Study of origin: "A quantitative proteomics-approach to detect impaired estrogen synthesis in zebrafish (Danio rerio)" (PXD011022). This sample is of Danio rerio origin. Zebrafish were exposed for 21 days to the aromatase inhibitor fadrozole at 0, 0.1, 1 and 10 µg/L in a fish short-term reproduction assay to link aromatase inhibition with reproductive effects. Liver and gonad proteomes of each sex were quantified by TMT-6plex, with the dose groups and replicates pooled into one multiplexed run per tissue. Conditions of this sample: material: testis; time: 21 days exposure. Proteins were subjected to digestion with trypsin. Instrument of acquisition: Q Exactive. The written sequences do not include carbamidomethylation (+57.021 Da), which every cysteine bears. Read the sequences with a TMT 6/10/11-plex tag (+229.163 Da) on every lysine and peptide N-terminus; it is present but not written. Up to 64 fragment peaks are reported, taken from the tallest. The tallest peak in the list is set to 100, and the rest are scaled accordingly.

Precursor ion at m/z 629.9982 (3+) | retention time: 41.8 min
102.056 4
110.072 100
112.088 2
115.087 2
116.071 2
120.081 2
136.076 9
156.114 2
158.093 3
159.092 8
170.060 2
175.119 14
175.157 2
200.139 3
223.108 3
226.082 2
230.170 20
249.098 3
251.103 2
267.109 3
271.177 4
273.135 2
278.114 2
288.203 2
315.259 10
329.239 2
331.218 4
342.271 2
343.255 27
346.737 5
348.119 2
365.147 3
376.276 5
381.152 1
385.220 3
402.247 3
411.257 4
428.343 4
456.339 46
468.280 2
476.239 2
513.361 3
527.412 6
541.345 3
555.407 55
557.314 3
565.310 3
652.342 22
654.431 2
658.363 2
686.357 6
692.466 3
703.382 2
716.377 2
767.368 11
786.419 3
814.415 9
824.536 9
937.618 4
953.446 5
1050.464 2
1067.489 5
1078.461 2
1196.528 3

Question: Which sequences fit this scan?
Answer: IIVHENWDSYNIR
Confidence: 99%
Close rivals: nothing close

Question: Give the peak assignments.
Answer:
110.072 Imm-H
555.407 b3
456.339 b2
343.255 b1
652.342 y5
230.170 tag ion
175.119 y1
767.368 y6
315.259 a1
136.076 Imm-Y
159.092 Imm-W
527.412 a3
1067.489 y8
346.737 b4^2
953.446 y7
428.343 a2
411.257 b5^2
271.177 y2-17
102.056 Imm-E
692.466 b4
158.093 y1-17
1196.528 y9
249.098 int(HE-18)
267.109 int(HE)
402.247 y3
385.220 y3-17
223.108 int(SY-28)
365.147 int(SYN)
565.310 y4
288.203 y2
1050.464 y8-17
251.103 int(SY)
468.280 b6^2
278.114 int(YN)
112.088 Imm-R-17
381.152 int(HEN)